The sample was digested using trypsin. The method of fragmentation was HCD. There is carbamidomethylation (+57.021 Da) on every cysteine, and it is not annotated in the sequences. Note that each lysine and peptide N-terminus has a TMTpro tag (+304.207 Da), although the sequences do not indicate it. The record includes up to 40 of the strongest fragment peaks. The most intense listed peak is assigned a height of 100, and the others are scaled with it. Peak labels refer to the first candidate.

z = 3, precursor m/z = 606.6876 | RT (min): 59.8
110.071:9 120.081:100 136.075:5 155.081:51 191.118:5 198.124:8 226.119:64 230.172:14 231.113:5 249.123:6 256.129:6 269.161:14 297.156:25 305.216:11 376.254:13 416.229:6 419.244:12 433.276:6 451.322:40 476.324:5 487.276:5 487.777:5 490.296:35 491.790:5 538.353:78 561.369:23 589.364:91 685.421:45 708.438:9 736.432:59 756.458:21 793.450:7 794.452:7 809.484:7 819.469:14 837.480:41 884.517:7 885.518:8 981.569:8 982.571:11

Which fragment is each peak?
y1+ +K (451.322), y2+ +S (538.353), y3+ +F (685.421), y4+ +A (756.458), y6+ +GA (884.517), y7+ +P (981.569), b1+ +A (376.254), b2+ +G (433.276), b3+ +G (490.296), b4+ +V (589.364), b5+ +F (736.432), b6+ +T (837.480), y5-H2O+ (809.484), b6-H2O+ (819.469), a4+ (561.369), a5+ (708.438), PG internal (155.081), PGA internal (226.119), FT-H2O internal (231.113), FT internal (249.123), TPG internal (256.129), PGAA internal (297.156), Imm-F (120.081), intact tag (305.216), y6+ 13C (885.518)

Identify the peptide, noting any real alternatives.
AGGVFTPGAAFSK
Est. probability: 99%
Runners-up: nothing close

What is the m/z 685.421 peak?
The peak at m/z 685.421 is y3+: the last 3 residues (FSK), charge 1+.